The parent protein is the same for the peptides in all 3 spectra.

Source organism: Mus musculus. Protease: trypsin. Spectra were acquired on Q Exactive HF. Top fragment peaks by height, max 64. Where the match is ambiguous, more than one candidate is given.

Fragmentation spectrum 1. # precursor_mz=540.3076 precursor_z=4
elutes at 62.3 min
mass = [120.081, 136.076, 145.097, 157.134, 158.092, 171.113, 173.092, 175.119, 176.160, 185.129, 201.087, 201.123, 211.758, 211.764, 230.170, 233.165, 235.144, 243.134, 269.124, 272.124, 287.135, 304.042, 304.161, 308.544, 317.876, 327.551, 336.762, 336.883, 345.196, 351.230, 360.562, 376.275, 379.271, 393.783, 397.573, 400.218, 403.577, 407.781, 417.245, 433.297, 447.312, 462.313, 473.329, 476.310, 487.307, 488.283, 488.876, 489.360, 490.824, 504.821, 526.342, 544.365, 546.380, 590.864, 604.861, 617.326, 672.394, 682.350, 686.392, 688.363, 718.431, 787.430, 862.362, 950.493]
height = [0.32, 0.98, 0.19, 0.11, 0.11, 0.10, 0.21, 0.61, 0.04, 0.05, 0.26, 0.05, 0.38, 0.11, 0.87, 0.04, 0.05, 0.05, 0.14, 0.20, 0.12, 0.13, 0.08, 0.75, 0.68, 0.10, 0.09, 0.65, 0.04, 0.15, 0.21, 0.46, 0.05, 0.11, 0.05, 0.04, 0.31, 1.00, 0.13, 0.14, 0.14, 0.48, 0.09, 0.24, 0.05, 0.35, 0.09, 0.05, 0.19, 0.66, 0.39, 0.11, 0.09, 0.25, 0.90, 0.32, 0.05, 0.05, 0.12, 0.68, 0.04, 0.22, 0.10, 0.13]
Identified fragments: 175.119 y1+ +R | 304.161 y2+ +E | 417.245 y3+ +L | 488.283 y4+ +A | 617.326 y5+ +E | 688.363 y6+ +A | 787.430 y7+ +V | 950.493 y8+ +Y | 379.271 b3++ +[TMT6plex]-K[TMT6plex]IG | 407.781 b4++ +G | 476.310 b5++ +H | 317.876 b5+++ | 504.821 b6++ +G | 336.883 b6+++ | 360.562 b7+++ +A | 604.861 b8++ +E | 403.577 b8+++ | 686.392 b9++ +Y | 158.092 y1-NH3+ | 287.135 y2-NH3+ | 400.218 y3-NH3+ | 157.134 internal AL-CO | 171.113 internal IG | 173.092 internal AE-CO | 185.129 internal AL | 201.087 internal AE | 243.134 internal LE | 272.124 internal AEA | 136.076 imm(Y) | 230.170 cleaved tag
Match: [TMT6plex]-K[TMT6plex]IGGHGAEYVAEALER, 0.99

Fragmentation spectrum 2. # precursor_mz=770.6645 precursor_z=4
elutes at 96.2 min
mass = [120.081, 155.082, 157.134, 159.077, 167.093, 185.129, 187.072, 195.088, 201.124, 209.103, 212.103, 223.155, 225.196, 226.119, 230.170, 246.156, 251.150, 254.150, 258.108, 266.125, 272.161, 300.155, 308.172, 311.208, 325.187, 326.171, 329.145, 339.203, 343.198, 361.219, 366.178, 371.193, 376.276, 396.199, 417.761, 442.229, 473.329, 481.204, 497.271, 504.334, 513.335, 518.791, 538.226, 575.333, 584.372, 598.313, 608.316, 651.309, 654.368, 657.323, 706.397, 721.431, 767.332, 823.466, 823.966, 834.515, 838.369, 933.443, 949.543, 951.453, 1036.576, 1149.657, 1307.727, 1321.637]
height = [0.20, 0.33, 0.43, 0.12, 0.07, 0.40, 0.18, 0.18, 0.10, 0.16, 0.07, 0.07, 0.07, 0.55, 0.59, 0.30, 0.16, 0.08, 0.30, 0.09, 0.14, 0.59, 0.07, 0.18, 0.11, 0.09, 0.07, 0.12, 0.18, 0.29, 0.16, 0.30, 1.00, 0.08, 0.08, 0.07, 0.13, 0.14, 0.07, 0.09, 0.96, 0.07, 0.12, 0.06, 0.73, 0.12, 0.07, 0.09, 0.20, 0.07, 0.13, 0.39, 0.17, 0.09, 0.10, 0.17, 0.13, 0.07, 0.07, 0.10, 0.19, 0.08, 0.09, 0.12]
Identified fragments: 376.276 y1+ +K[TMT6plex] | 513.335 y2+ +H | 584.372 y3+ +A | 721.431 y4+ +H | 361.219 y4++ | 834.515 y5+ +L | 417.761 y5++ | 949.543 y6+ +D | 1036.576 y7+ +S | 518.791 y7++ | 1149.657 y8+ +L | 575.333 y8++ | 1307.727 y10+ +SA | 654.368 y10++ | 823.466 y14++ | 185.129 b2+ +IA | 300.155 b3+ +D | 371.193 b4+ +A | 1321.637 b14+ | 157.134 a2+ | 272.161 a3+ | 343.198 a4+ | 155.082 internal PG | 159.077 internal AS | 167.093 internal GH-CO | 187.072 internal AD | 195.088 internal GH | 201.124 internal LS | 209.103 internal HA | 223.155 internal HL-CO | 226.119 internal PGA | 251.150 internal HL | 258.108 internal ADA | 266.125 internal AGH | 308.172 internal GHL | 326.171 internal DLP | 339.203 internal LPGA | 366.178 internal HLD | 481.204 internal HLDD | 497.271 internal PGALSA | 230.170 cleaved tag | 823.966 y14++ isotope
Match: IADALASAAGHLDDLPGALSALSDLHAHK[TMT6plex], 0.99

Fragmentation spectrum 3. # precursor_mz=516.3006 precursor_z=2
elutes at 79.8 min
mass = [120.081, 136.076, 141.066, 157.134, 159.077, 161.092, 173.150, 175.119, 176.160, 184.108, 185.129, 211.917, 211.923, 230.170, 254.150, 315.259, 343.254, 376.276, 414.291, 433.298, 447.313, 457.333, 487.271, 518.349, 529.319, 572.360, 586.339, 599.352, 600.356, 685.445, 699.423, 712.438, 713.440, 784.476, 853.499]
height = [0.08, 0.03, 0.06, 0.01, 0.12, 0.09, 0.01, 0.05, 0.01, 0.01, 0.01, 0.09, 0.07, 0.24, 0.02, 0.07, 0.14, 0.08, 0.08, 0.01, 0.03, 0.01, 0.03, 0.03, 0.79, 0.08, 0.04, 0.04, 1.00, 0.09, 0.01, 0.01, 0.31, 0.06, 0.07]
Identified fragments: 161.092 y2+ +AA | 343.254 b1+ +[TMT6plex]-I | 414.291 b2+ +A | 529.319 b3+ +D | 600.356 b4+ +A | 713.440 b5+ +L | 784.476 b6+ +A | 853.499 b7-H2O+ | 315.259 a1+ | 572.360 a4+ | 685.445 a5+ | 141.066 internal AS-H2O | 157.134 internal AL-CO | 159.077 internal AS | 185.129 internal AL | 230.170 cleaved tag
Match: [TMT6plex]-IADALASAA, 0.99

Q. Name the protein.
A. Alpha-globin (Hbat1, A8DUV1).

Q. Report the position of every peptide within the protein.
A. KIGGHGAEYVAEALER (17-32), IADALASAA (63-71), IADALASAAGHLDDLPGALSALSDLHAHK (63-91).

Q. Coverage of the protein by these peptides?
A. 45 of 142 residues (32%).